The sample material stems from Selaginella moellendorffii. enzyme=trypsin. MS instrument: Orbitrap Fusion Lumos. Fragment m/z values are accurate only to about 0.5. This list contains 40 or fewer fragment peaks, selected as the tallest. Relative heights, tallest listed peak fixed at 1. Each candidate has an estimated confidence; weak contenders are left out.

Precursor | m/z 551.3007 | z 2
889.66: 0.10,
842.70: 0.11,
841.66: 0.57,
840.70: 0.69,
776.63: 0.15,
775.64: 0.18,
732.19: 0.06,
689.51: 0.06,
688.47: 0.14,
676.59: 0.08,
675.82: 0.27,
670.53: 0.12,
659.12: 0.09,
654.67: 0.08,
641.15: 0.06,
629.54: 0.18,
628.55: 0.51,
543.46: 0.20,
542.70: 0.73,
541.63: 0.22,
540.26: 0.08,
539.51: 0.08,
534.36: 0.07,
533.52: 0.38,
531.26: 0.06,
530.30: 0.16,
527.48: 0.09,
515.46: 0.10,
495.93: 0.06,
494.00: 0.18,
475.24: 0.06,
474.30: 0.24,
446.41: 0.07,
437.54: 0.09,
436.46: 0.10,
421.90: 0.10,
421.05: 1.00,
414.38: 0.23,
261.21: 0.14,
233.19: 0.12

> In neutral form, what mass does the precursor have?
Subtract 1.00728 from the m/z and multiply the result by 2: 1100.587 Da.

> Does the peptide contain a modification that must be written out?
Nope.

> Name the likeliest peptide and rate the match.
DPNFTLPIGK [99%]

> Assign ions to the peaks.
{"p-H2O++": 542.70, "y6": 628.55, "b4": 474.30, "y4": 414.38, "y9++": 494.00, "y7": 775.64, "y6 isotope": 629.54, "b6": 688.47, "b6-H2O": 670.53, "y8": 889.66, "y5": 527.48, "a4": 446.41, "b6 isotope": 689.51, "b4 isotope": 475.24}

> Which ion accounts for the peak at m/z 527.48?
m/z 527.48 is assigned as y5, that is, the last 5 residues (LPIGK), charge 1+.

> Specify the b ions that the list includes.
b4 and b6.

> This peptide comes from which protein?
Pyruvate dehydrogenase E1 component subunit beta (SELMODRAFT_424423, D8SPU6), residues 205 to 214; number of other genes with the same peptide: 1.